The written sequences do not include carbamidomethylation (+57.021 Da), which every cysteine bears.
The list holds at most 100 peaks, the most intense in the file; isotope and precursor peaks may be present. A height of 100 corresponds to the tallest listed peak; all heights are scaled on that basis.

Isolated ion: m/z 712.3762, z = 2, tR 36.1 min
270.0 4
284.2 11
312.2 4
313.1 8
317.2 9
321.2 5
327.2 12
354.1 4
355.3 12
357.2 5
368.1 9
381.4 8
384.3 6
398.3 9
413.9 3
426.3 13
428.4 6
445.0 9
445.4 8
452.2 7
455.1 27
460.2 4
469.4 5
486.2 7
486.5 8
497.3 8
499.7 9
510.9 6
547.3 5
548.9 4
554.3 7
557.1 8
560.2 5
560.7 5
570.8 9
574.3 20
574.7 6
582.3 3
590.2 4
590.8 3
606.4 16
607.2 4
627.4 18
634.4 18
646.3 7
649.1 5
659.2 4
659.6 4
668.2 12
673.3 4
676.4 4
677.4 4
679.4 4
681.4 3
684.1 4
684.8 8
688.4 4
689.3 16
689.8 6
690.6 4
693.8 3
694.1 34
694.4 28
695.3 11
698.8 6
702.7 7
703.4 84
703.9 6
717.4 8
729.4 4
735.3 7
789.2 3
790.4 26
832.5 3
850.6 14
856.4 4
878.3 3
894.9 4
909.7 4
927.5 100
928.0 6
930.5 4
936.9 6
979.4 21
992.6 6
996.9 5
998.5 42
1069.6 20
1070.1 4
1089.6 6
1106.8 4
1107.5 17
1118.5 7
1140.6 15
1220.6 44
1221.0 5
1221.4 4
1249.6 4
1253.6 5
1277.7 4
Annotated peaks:
m/z 317.2: y3 +IGK
m/z 445.4: y4 +Q
m/z 574.3: y5 +E
m/z 689.3: y6 +D
m/z 790.4: y7 +T
m/z 927.5: y8 +H
m/z 998.5: y9 +A
m/z 499.7: y9++
m/z 1069.6: y10 +A
m/z 1140.6: y11 +A
m/z 570.8: y11++
m/z 1253.6: y12 +I
m/z 627.4: y12++
m/z 284.2: b3 +AVI
m/z 355.3: b4 +A
m/z 426.3: b5 +A
m/z 497.3: b6 +A
m/z 634.4: b7 +H
m/z 850.6: b9 +TD
m/z 979.4: b10 +E
m/z 1107.5: b11 +Q
m/z 1220.6: b12 +I
m/z 1277.7: b13 +G
m/z 428.4: y4-NH3
m/z 717.4: b8-H2O
m/z 832.5: b9-H2O
m/z 1089.6: b11-H2O
m/z 327.2: a4
m/z 398.3: a5
m/z 469.4: a6
m/z 606.4: a7
m/z 1249.6: a13
m/z 703.4: precursor-H2O++
Best candidate: AVIAAAHTDEQIGK
Chance of being right: 99%
Molecular formula: C61H102N18O21; Calculated mass: 1422.7467 Da; Mass error: -6.2 ppm; Share of listed intensity explained: 59%; Backbone bonds with an ion: 12 of 13; Protein: phosphoglycerate mutase (2,3-diphosphoglycerate-independent) (AB1Y20_001712, A0AB34KCV0); Location: 410-423; Organism: Prymnesium parvum

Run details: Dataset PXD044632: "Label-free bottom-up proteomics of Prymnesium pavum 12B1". Derived from Prymnesium parvum. Conditions of this sample: strain: 12B1; material: lyophilized cell pellet; extract: tryptic peptides (urea/SDS lysate). The proteins were cleaved with trypsin. The mass spectrometer used was Orbitrap Fusion, with CID as the fragmentation method. Fragment masses are of low resolution, good to about 0.5 m/z.